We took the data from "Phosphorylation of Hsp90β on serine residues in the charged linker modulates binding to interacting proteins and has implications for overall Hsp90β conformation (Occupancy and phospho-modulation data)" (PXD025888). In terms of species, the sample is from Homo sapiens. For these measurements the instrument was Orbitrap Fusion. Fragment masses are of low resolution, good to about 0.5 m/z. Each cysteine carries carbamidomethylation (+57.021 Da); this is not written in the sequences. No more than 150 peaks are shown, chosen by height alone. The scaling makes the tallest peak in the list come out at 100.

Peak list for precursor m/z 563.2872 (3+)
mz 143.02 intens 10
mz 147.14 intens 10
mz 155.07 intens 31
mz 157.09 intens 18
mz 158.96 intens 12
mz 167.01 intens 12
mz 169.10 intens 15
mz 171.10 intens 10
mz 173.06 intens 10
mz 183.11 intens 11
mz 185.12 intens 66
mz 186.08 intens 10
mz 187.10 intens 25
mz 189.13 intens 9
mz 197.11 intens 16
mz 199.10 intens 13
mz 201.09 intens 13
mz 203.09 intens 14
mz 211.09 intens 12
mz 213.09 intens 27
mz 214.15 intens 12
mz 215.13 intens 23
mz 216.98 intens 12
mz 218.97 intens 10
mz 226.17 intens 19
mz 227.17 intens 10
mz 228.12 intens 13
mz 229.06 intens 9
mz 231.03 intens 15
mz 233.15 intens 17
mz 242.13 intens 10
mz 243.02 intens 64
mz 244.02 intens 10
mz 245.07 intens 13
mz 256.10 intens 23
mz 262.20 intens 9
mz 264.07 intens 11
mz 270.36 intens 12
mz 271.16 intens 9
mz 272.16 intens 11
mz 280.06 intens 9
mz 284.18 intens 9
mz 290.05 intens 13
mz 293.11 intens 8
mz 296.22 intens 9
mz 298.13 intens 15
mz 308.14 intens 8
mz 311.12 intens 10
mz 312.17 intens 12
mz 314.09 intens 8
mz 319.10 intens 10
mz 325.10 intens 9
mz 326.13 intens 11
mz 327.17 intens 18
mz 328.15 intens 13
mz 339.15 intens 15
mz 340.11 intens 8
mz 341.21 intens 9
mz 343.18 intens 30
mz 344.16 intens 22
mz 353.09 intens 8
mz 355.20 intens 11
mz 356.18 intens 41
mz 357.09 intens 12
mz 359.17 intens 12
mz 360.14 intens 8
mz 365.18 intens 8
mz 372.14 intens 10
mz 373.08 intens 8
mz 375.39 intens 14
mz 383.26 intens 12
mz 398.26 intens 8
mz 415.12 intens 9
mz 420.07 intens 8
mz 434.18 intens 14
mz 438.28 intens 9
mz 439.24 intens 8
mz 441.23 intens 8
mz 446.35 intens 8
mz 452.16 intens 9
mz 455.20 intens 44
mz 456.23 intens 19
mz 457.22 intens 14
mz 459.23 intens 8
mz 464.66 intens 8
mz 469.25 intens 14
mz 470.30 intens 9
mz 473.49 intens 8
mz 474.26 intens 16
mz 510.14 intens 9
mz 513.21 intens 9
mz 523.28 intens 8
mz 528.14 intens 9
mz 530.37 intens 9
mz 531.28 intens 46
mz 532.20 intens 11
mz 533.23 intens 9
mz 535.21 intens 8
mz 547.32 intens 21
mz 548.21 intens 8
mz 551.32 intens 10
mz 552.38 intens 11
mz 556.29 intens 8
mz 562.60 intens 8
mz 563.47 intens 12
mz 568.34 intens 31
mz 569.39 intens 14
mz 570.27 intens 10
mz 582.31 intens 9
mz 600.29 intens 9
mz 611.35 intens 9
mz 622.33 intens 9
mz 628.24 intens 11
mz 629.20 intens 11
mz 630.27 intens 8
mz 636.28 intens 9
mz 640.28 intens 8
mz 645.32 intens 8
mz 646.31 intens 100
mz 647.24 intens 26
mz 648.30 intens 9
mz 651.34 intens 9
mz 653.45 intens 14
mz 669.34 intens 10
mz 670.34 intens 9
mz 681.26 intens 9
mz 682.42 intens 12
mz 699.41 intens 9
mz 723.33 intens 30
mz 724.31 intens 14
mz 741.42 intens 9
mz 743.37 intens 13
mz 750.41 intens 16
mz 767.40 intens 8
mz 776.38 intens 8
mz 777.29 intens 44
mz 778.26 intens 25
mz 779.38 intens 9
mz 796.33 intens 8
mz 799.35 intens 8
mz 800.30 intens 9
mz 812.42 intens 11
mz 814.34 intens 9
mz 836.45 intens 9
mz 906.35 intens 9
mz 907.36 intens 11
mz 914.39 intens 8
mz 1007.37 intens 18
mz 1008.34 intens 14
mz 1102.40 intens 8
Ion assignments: 155.07 [y1 +K(+8)] | 256.10 [y2 +T] | 343.18 [y3 +S] | 474.26 [y4 +M] | 531.28 [y5 +G] | 646.31 [y6 +D] | 777.29 [y7 +M] | 906.35 [y8 +E] | 1007.37 [y9 +T] | 213.09 [b2 +VI] | 327.17 [b3 +N] | 455.20 [b4 +Q] | 568.34 [b5 +I] | 767.40 [b14++] | 628.24 [y6-H2O] | 1102.40 [y10-H2O] | 551.32 [b5-NH3] | 185.12 [a2] | 681.26 [y12++ or b6] | 532.20 [y5 M+1] | 569.39 [b5 M+1] | 647.24 [y6 M+1] | 778.26 [y7 M+1] | 1008.34 [y9 M+1]
Best hit: VINQILTEMDGMSTK(+8)
Est. probability: 99%
Alternative assignments: none found
Chemical formula: C64[13C]6H122N16[15N]2O25S2
Explained intensity: 30%
Species: Homo sapiens
Precursor neutral mass: 1686.840 Da